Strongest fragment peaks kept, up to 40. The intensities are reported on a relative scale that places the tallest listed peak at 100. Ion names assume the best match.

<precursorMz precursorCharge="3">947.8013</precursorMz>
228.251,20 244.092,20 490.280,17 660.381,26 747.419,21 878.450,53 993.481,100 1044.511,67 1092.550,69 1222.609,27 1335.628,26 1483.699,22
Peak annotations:
  244.09 internal NE
  490.28 y4
  660.38 y6
  747.42 y7
  878.45 y8
  993.48 y9
  1044.51 b10
  1092.55 y10
  1335.63 y12
Sequence: LKEAQNSAAMLTTFNEVDMSAVMALR
Estimated probability: 90%
Modified residues: none; Chemical formula: C120H201N33O40S3; Precursor error: -1.8 ppm; Intensity explained: 85%; Bonds covered: 8 of 25; From protein: Dihydrolipoyllysine-residue succinyltransferase component of 2-oxoglutarate dehydrogenase complex (sucB, A0A0H3C529); Residues: 189-214; Species: Caulobacter vibrioides; Stretches of unproven order: L1-M10, L11-F14, N15-E16, A21-V22, M23-R26

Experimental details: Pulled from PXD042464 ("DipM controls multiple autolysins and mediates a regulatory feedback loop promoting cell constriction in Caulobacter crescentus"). The sample was prepared from Caulobacter vibrioides. Experimental condition: strain: NA1000 derivative; material: cells; extract: anti-FLAG co-immunoprecipitation after formaldehyde crosslinking. Digestion protease: trypsin. Setup: Q Exactive Plus, HCD.